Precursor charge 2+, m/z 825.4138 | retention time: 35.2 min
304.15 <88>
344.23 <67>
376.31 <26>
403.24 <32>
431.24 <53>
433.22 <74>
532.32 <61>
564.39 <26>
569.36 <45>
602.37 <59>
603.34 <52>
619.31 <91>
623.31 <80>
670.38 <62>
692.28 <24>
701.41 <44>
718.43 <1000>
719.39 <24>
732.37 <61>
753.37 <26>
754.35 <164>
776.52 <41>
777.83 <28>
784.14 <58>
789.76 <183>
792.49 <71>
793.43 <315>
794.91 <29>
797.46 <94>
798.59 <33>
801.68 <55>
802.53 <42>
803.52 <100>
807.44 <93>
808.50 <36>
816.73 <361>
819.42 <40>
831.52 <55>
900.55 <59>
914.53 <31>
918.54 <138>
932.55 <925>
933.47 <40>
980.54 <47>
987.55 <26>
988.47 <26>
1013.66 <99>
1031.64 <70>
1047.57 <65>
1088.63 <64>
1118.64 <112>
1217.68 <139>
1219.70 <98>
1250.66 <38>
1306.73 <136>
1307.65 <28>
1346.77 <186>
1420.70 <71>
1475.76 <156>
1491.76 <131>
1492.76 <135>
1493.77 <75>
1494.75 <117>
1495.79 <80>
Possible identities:
* [TMT6plex]-NSTADISIGEEER (confident, 99%)
Modified residues: a TMT 6/10/11-plex tag on the N-terminus
Molecular formula: C64[13C]4H113N18[15N]O28
Matched intensity: 66%
Bond coverage: 12 of 12
From protein: Bromodomain adjacent to zinc finger domain protein 1A (BAZ1A, Q9NRL2)
Residues: 696-708
Neutral mass: 1648.813 Da
Fragment annotation:
304.15 <88> <y2>
344.23 <67> <b1>
376.31 <26> <n/a>
403.24 <32> <a2>
431.24 <53> <b2>
433.22 <74> <y3>
532.32 <61> <b3>
564.39 <26> <n/a>
569.36 <45> <n/a>
602.37 <59> <y5-NH3>
603.34 <52> <n/a>
619.31 <91> <y5>
623.31 <80> <n/a>
670.38 <62> <n/a>
692.28 <24> <n/a>
701.41 <44> <b5-NH3>
718.43 <1000> <b5>
719.39 <24> <b5 13C>
732.37 <61> <y6>
753.37 <26> <n/a>
754.35 <164> <n/a>
776.52 <41> <n/a>
777.83 <28> <n/a>
784.14 <58> <n/a>
789.76 <183> <n/a>
792.49 <71> <n/a>
793.43 <315> <n/a>
794.91 <29> <n/a>
797.46 <94> <n/a>
798.59 <33> <n/a>
801.68 <55> <n/a>
802.53 <42> <n/a>
803.52 <100> <a6>
807.44 <93> <n/a>
808.50 <36> <n/a>
816.73 <361> <precursor-H2O²⁺>
819.42 <40> <y7>
831.52 <55> <b6>
900.55 <59> <b7-H2O>
914.53 <31> <y8-H2O>
918.54 <138> <b7>
932.55 <925> <y8>
933.47 <40> <y8 13C>
980.54 <47> <n/a>
987.55 <26> <n/a>
988.47 <26> <n/a>
1013.66 <99> <b8-H2O>
1031.64 <70> <b8>
1047.57 <65> <y9>
1088.63 <64> <b9>
1118.64 <112> <y10>
1217.68 <139> <b10>
1219.70 <98> <y11>
1250.66 <38> <n/a>
1306.73 <136> <y12>
1307.65 <28> <y12 13C>
1346.77 <186> <b11>
1420.70 <71> <n/a>
1475.76 <156> <b12>
1491.76 <131> <n/a>
1492.76 <135> <n/a>
1493.77 <75> <n/a>
1494.75 <117> <n/a>
1495.79 <80> <n/a>

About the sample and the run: The sample was taken from Homo sapiens. Sample details: run type: fraction series; strain: Jurkat; material: cells; health: T-cell acute lymphoblastic leukemia cell line; time: 4 hours; tmt channels: vehicle (DMSO) x3, ALV1 1 µM, ALV2 1 µM; fraction: 11. The digest was prepared with trypsin. The fragmentation method was CID, and the measurements were made on Orbitrap Fusion Lumos. Fragment tolerance: 0.5 m/z.